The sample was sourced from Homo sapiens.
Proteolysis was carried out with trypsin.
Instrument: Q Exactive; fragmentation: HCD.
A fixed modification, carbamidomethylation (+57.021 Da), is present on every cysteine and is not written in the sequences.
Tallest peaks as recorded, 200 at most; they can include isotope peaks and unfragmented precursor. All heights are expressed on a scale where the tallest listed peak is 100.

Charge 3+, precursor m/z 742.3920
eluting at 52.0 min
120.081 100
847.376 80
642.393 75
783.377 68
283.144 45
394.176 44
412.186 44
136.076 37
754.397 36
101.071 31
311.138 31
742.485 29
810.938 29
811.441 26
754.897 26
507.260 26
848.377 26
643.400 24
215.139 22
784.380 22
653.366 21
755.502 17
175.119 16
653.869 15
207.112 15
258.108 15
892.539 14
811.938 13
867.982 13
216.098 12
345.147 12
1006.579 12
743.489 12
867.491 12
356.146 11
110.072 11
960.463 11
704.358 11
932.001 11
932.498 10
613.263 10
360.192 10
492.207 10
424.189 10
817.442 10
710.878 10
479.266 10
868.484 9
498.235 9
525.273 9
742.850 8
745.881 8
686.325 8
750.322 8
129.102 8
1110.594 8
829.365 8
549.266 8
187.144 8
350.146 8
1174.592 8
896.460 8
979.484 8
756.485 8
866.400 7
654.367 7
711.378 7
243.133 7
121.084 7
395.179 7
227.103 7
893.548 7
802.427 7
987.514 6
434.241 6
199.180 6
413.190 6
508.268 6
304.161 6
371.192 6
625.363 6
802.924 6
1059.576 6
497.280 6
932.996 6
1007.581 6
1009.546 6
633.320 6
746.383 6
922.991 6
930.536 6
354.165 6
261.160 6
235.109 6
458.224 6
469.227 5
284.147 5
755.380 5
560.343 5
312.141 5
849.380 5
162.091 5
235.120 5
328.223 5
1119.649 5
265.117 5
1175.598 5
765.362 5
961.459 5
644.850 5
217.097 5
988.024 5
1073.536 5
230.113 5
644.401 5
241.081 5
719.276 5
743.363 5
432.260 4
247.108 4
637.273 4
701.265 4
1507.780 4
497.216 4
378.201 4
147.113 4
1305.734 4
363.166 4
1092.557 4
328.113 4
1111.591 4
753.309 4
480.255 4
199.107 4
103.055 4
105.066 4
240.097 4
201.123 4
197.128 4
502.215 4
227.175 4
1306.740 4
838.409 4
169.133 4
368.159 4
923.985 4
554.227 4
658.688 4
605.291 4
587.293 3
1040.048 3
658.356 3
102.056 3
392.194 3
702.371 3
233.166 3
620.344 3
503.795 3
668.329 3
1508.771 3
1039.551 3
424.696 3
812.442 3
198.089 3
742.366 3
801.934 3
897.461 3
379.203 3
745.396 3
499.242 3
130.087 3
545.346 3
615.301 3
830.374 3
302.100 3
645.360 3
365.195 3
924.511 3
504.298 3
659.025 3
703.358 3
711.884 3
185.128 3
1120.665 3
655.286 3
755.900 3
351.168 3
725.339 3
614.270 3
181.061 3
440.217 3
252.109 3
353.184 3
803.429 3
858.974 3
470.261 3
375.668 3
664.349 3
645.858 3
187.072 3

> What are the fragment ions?
175.119 y_1; 304.161 y_2; 432.260 y_3; 545.346 y_4; 642.393 y_5; 892.539 y_7; 1006.579 y_8; 503.795 y_8 2+; 1119.649 y_9; 560.343 y_9 2+; 1305.734 y_11; 653.366 y_11 2+; 710.878 y_12 2+; 1507.780 y_13; 754.397 y_13 2+; 810.938 y_14 2+; 867.491 y_15 2+; 932.001 y_16 2+; 1039.551 y_18 2+; 235.109 b_2; 363.166 b_3; 492.207 b_4; 605.291 b_5; 625.363 y_5-NH3; 644.850 y_11-NH3 2+; 702.371 y_12-NH3 2+; 745.396 y_13-H2O 2+; 745.881 y_13-NH3 2+; 801.934 y_14-H2O 2+; 802.427 y_14-NH3 2+; 858.974 y_15-NH3 2+; 922.991 y_16-H2O 2+; 987.514 y_17-NH3 2+; 217.097 b_2-H2O; 783.377 b_14-H2O 2+; 207.112 a_2; 302.100 N[+0.9840]GE internal; 353.184 QEL-H2O internal; 365.195 LNH internal; 371.192 QEL internal; 458.224 SQEL internal; 101.071 imm Q; 102.056 imm E; 110.072 imm H; 120.081 imm F; 121.084 imm F 13C; 504.298 y_8 2+ 13C; 643.400 y_5 13C; 644.401 y_5 13C2; 653.869 y_11 2+ 13C; 654.367 y_11 2+ 13C2; 711.378 y_12 2+ 13C; 711.884 y_12 2+ 13C2; 746.383 y_13-NH3 2+ 13C; 754.897 y_13 2+ 13C; 802.924 y_14-NH3 2+ 13C; 803.429 y_14-NH3 2+ 13C2; 811.441 y_14 2+ 13C; 811.938 y_14 2+ 13C2; 812.442 y_14 2+ 13C3; 893.548 y_7 13C; 932.498 y_16 2+ 13C; 932.996 y_16 2+ 13C2; 988.024 y_17-NH3 2+ 13C; 1007.581 y_8 13C; 1040.048 y_18 2+ 13C; 1306.740 y_11 13C; 1508.771 y_13 13C

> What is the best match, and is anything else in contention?
FSQELLSN[+0.9840]GELNHLPLKER (confidence 0.99)

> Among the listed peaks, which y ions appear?
y1, y2, y3, y4, y5, y7, y8, y9, y11, y12, y13, y14, y15, y16 and y18.

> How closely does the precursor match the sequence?
Against the calculated m/z of 742.3902, the error is +2.4 ppm.

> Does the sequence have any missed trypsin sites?
1, located after K17.